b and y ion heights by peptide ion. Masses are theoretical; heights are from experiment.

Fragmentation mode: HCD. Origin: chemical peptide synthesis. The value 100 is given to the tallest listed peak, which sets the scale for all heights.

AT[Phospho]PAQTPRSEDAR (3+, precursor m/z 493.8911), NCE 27
175.119 (rel. 1) y1
181.095 (rel. 6) y3²⁺
246.156 (rel. 40) y2
253.058 (rel. 12) b2
415.709 (rel. 3) y7²⁺
466.233 (rel. 6) y8²⁺
530.263 (rel. 13) y9²⁺
565.781 (rel. 32) y10²⁺
614.307 (rel. 100) y11²⁺

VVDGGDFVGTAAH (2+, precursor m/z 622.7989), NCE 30
156.077 (rel. 18) y1
199.144 (rel. 55) b2
227.114 (rel. 9) y2
298.151 (rel. 11) y3
314.171 (rel. 13) b3
371.193 (rel. 2) b4
399.199 (rel. 8) y4
456.220 (rel. 47) y5
543.241 (rel. 4) b6
555.289 (rel. 20) y6
573.265 (rel. 5) y12²⁺
690.309 (rel. 4) b7
702.357 (rel. 17) y7
789.378 (rel. 1) b8
817.384 (rel. 8) y8
874.405 (rel. 9) y9
931.427 (rel. 27) y10
1046.454 (rel. 100) y11
1145.522 (rel. 8) y12

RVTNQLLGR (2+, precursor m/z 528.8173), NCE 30
175.119 (rel. 86) y1
232.140 (rel. 20) y2
300.167 (rel. 25) b5²⁺
356.709 (rel. 9) b6²⁺
357.224 (rel. 7) b3
458.309 (rel. 9) y4
471.267 (rel. 10) b4
586.367 (rel. 16) y5
599.326 (rel. 66) b5
700.410 (rel. 7) y6
712.410 (rel. 75) b6
801.458 (rel. 73) y7
825.494 (rel. 58) b7
882.516 (rel. 71) b8
900.526 (rel. 100) y8

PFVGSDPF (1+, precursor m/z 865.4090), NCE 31
245.128 (rel. 100) b2
263.139 (rel. 71) y2
344.197 (rel. 35) b3
378.166 (rel. 11) y3
401.218 (rel. 13) b4
488.250 (rel. 10) b5
522.219 (rel. 3) y5
603.277 (rel. 73) b6
621.288 (rel. 11) y6

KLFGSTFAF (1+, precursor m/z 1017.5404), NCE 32
166.086 (rel. 8) y1
237.123 (rel. 11) y2
242.186 (rel. 13) b2
384.192 (rel. 12) y3
389.255 (rel. 44) b3
446.276 (rel. 36) b4
485.239 (rel. 6) y4
533.308 (rel. 45) b5
629.293 (rel. 6) y6
634.356 (rel. 67) b6
776.361 (rel. 20) y7
781.424 (rel. 81) b7
852.461 (rel. 100) b8

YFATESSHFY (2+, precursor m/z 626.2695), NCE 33
182.081 (rel. 27) y1
311.139 (rel. 70) b2
329.150 (rel. 10) y2
382.176 (rel. 10) b3
462.198 (rel. 7) b8²⁺
466.208 (rel. 44) y3
553.241 (rel. 13) y4
640.273 (rel. 20) y5
769.315 (rel. 19) y6
870.363 (rel. 38) y7
923.389 (rel. 20) b8
941.400 (rel. 100) y8
1088.468 (rel. 18) y9

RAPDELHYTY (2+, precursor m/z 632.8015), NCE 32
182.081 (rel. 7) y1
228.146 (rel. 2) b2
283.129 (rel. 10) y2
410.209 (rel. 100) b7²⁺
440.225 (rel. 14) b4
446.192 (rel. 2) y3
491.741 (rel. 23) b8²⁺
542.265 (rel. 19) b9²⁺
569.268 (rel. 33) b5
583.251 (rel. 4) y4
682.352 (rel. 96) b6
819.411 (rel. 32) b7
982.474 (rel. 3) b8

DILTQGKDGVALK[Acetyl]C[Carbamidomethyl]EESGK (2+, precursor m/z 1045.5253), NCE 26
204.134 (rel. 11) y2
229.118 (rel. 50) b2
291.166 (rel. 16) y3
342.202 (rel. 32) b3
420.209 (rel. 15) y4
443.250 (rel. 28) b4
549.251 (rel. 10) y5
709.282 (rel. 57) y6
760.375 (rel. 14) y14²⁺
824.404 (rel. 14) y15²⁺
871.452 (rel. 36) b8
874.928 (rel. 100) y16²⁺
879.388 (rel. 46) y7
931.470 (rel. 66) y17²⁺
988.012 (rel. 32) y18²⁺
992.472 (rel. 31) y8
1027.542 (rel. 51) b10
1063.509 (rel. 71) y9
1211.663 (rel. 10) b12
1219.599 (rel. 64) y11
1334.626 (rel. 65) y12
1519.742 (rel. 52) y14
1647.801 (rel. 13) y15